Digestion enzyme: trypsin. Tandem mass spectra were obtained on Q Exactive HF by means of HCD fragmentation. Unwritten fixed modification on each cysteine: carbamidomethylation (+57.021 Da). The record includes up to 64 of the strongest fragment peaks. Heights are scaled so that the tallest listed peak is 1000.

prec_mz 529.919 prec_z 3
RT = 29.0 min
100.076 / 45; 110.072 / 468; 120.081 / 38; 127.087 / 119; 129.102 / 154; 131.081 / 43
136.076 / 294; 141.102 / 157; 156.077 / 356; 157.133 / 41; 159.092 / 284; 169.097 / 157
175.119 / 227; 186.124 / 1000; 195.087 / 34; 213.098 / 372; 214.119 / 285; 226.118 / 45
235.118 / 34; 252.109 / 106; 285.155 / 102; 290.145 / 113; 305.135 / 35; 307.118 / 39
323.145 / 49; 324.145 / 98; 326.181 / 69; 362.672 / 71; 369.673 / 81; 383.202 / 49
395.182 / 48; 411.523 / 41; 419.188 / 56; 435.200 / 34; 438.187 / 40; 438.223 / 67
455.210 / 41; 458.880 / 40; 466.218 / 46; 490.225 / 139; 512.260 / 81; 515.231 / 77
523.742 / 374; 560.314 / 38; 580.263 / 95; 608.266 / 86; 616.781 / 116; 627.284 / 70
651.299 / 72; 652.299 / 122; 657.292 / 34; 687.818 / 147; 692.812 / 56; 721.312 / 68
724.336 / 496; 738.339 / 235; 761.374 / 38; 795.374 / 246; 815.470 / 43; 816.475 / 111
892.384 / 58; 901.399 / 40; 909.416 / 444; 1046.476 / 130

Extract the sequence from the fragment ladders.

The 3+ precursor at m/z 529.919 corresponds to a neutral mass of 1586.735 Da.

Reading the y ions from the C-terminus, with water plus a proton (19.018) as the start:
y1 175.119: +156.101 = R
y2 290.145: +115.026 = D
y3 419.188: +129.043 = E
y4 490.225: +71.037 = A
y5 627.284: +137.059 = H
y6 724.336: +97.052 = P
y7 795.374: +71.038 = A
y8 909.416: +114.042 = N
y9 1046.476: +137.060 = H
From the final y ion to the whole peptide (MH+): 541.27 = a gap, left open

The b ions, taken from the N-terminus, build up from a proton (1.007):
b2 214.119: +213.112 = a gap consistent with G + R, or N + V
b3 285.155: +71.036 = A

b 285.155 plus y 1046.476 differs from the neutral mass plus two protons by 257.12 = a gap consistent with A + W, or E + K, or E + Q

Result: <213.112>A<257.12>HNAPHAEDR, incomplete where a mass is shown.

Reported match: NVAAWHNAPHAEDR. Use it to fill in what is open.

213.112 Da is NV, whose residues add up to 213.111.
257.12 Da is AW, whose residues add up to 257.116.
Total: 1586.734 Da calculated, 1586.735 Da from the precursor.

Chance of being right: 0.99
Peak annotations: 110.072 [H immonium]; 141.102 [internal AP-CO]; 159.092 [W immonium]; 169.097 [internal AP]; 175.119 [y1]; 186.124 [a2]; 214.119 [b2]; 235.118 [internal PH]; 252.109 [internal HN]; 285.155 [b3]; 290.145 [y2]; 323.145 [internal HNA]; 324.145 [internal WH]; 362.672 [y6²⁺]; 395.182 [internal AWH]; 419.188 [y3]; 435.200 [y11³⁺]; 438.187 [internal WHN]; 455.210 [y8²⁺]; 458.880 [y12³⁺]; 466.218 [internal AAWH]; 490.225 [y4]; 515.231 [y9-NH3²⁺]; 523.742 [y9²⁺]; 608.266 [y10-NH3²⁺]; 616.781 [y10²⁺]; 627.284 [y5]; 652.299 [y11²⁺]; 687.818 [y12²⁺]; 724.336 [y6]; 795.374 [y7]; 892.384 [y8-NH3]; 909.416 [y8]; 1046.476 [y9]